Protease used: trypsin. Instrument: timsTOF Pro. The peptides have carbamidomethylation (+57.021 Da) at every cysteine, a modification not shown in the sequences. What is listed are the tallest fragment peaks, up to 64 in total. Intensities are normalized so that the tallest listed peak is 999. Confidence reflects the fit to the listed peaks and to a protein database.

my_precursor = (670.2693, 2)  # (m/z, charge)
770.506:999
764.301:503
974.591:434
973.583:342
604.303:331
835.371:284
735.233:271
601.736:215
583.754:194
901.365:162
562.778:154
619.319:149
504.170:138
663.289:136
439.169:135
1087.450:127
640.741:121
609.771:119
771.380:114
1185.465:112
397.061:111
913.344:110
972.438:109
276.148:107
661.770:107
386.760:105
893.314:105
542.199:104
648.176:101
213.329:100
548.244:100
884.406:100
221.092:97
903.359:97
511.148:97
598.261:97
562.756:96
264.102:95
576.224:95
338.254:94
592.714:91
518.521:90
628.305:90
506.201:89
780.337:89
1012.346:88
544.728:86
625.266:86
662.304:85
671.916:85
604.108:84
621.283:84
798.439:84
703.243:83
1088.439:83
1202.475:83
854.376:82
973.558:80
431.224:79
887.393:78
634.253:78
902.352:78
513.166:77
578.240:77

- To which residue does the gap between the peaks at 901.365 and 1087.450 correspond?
  Taking the difference yields 186.085, in agreement with tryptophan (W), residue mass 186.079.

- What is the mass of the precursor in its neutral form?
  Neutral mass = 2 × (m/z − 1.00728) = 1338.524 Da.

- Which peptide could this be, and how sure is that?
  1. HDWHYCEHR - 95%

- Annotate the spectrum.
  {"764.301": "y_5", "901.365": "y_6", "1087.450": "y_7", "1202.475": "y_8", "601.736": "y_8²⁺", "439.169": "b_3", "576.224": "b_4", "1185.465": "y_8-NH3"}

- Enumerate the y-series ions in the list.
  y5, y6, y7 and y8.

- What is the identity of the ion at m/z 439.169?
  m/z 439.169 is b_3: the first 3 residues (HDW), charge 1+.